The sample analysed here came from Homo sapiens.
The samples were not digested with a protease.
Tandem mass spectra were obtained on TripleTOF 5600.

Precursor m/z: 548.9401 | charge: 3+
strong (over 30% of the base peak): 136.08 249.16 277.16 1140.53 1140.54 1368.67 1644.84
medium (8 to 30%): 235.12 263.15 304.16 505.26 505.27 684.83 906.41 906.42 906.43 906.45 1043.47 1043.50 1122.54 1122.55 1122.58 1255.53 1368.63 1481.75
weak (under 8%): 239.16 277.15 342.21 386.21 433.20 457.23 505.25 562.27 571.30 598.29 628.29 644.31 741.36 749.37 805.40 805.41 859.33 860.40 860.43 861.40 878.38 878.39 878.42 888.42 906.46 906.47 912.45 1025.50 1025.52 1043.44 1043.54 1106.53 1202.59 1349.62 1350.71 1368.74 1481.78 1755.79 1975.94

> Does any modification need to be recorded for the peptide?
Modifications to report: none.

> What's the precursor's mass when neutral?
Mass (neutral) 1643.798 Da, computed as (m/z − 1.00728) × 3.

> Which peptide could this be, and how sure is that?
  YLIDPHTQREEPF 99%

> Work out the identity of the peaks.
1140.54 = y9; 1368.67 = y11; 249.16 = a2; 136.08 = immonium Y; 277.16 = b2; 684.83 = y11^2; 1122.54 = y9-H2O; 263.15 = y2; 235.12 = internal PH; 1481.75 = y12; 1043.50 = y8; 906.43 = y7; 505.27 = b4; 562.27 = y9-NH3^2; 1025.50 = y8-H2O; 741.36 = y12^2; 749.37 = internal PHTQRE; 888.42 = y7-H2O; 342.21 = internal LID; 628.29 = y10^2; 805.40 = y6